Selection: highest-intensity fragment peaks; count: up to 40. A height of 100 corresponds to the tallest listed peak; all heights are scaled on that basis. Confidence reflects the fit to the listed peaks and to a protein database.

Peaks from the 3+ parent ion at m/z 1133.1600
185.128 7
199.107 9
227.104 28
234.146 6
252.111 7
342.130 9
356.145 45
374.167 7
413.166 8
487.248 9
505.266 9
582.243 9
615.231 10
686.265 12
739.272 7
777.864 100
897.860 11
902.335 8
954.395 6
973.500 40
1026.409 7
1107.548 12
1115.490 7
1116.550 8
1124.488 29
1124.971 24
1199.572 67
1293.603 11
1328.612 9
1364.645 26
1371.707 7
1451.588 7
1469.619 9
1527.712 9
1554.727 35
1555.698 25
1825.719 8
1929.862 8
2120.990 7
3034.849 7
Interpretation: ASDPDEAGGPEGSEAVQ[Deamidated]SGTPEEPEPELEAEASK
Estimated confidence: likely
Runners-up: ASDPDEAGGPEGSEAVQSGTPEEPEPELEAEASK with an M+1 precursor, long shot
Protein match: Nucleolar protein 3 (NOL3, O60936)
Residues: 130-163
Measured neutral mass: 3396.458 Da
Labelled peaks, assuming the first:
185.128 7 n/a
199.107 9 int(TP)
227.104 28 int(PE)
234.146 6 y2
252.111 7 n/a
342.130 9 int(PDE)
356.145 45 int(PEE)
374.167 7 n/a
413.166 8 int(PDEA)
487.248 9 y9++
505.266 9 y5
582.243 9 int(PEEPE)
615.231 10 b6
686.265 12 b7
739.272 7 n/a
777.864 100 y14++
897.860 11 n/a
902.335 8 n/a
954.395 6 n/a
973.500 40 y9
1026.409 7 b11
1107.548 12 n/a
1115.490 7 n/a
1116.550 8 n/a
1124.488 29 n/a
1124.971 24 n/a
1199.572 67 y11
1293.603 11 n/a
1328.612 9 y12
1364.645 26 n/a
1371.707 7 n/a
1451.588 7 b16-H2O
1469.619 9 b16
1527.712 9 n/a
1554.727 35 y14
1555.698 25 n/a
1825.719 8 b20-H2O
1929.862 8 n/a
2120.990 7 n/a
3034.849 7 n/a

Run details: Sample source (organism): Homo sapiens. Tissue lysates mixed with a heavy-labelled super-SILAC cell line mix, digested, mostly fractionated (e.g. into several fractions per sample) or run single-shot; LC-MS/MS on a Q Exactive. The protease here was trypsin. Precursors were fragmented using HCD.